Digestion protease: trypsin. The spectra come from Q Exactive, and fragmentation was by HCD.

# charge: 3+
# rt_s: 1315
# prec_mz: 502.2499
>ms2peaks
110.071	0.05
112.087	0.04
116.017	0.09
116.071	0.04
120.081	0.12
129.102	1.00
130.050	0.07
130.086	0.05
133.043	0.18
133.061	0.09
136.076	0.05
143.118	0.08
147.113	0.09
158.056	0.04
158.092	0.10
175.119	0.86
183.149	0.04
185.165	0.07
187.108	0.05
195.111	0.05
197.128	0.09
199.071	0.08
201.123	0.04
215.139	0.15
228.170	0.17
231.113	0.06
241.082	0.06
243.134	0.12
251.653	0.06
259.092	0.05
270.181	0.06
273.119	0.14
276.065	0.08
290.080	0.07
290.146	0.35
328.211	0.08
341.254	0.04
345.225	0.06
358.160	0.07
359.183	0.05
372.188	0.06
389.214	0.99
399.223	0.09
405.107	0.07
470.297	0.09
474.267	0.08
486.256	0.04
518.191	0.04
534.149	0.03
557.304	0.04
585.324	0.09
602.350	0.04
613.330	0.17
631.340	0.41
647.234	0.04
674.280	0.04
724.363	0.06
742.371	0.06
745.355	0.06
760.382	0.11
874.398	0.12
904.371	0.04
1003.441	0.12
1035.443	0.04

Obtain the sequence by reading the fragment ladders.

The 3+ precursor at m/z 502.2499 corresponds to a neutral mass of 1503.728 Da.

For the y series, read from the C-terminus and start from water plus a proton (19.018):
y1 175.119: +156.101 = R
y2 290.146: +115.027 = D
y3 389.214: +99.068 = V
y5 631.340: +242.126 = a gap, perhaps E + L/I, or K + N
y6 760.382: +129.042 = E
y8 1035.443: +275.061 = a gap, perhaps C(+57.02) + D
The gap from the last y ion to the whole peptide (MH+) is 469.29, which corresponds to residues not identified by this step

Stepping through the b ions from the N-terminus, beginning from a proton (1.007):
b2 228.170: +227.163 = a gap, perhaps K + V
b3 341.254: +113.084 = L/I
b4 470.297: +129.043 = E
b5 585.324: +115.027 = D
b6 745.355: +160.031 = C(+57.02)
b7 874.398: +129.043 = E
b8 1003.441: +129.043 = E

Across the two ladders, b 1003.441 to the complement of y 389.214: 113.09 = L/I

Partial sequence: <gap 227.163>LEDC[Carbamidomethyl]EELVDR. L is written for L/I.

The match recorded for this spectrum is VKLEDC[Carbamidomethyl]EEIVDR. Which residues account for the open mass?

227.163 = VK (calculated 227.163)
Peptide mass: 1503.724 Da (calculated).

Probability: 98%
What each peak is:
175.119,y1 +R
290.146,y2 +D
389.214,y3 +V
195.111,y3²⁺
251.653,y4²⁺ +I
631.340,y5 +E
760.382,y6 +E
1035.443,y8 +DC[Carbamidomethyl]
228.170,b2 +VK
341.254,b3 +L
470.297,b4 +E
585.324,b5 +D
745.355,b6 +C[Carbamidomethyl]
874.398,b7 +E
1003.441,b8 +E
158.092,y1-NH3
273.119,y2-NH3
372.188,y3-NH3
613.330,y5-H2O
742.371,y6-H2O
215.139,internal-LE-CO
241.082,internal-EE-H2O
243.134,internal-LE
259.092,internal-EE
276.065,internal-DC[Carbamidomethyl]
290.080,internal-C[Carbamidomethyl]E
358.160,internal-LED
405.107,internal-EDC[Carbamidomethyl]
486.256,internal-KLED
518.191,internal-LEDC[Carbamidomethyl]
534.149,internal-EDC[Carbamidomethyl]E
112.087,imm R-NH3
133.043,imm C(cam)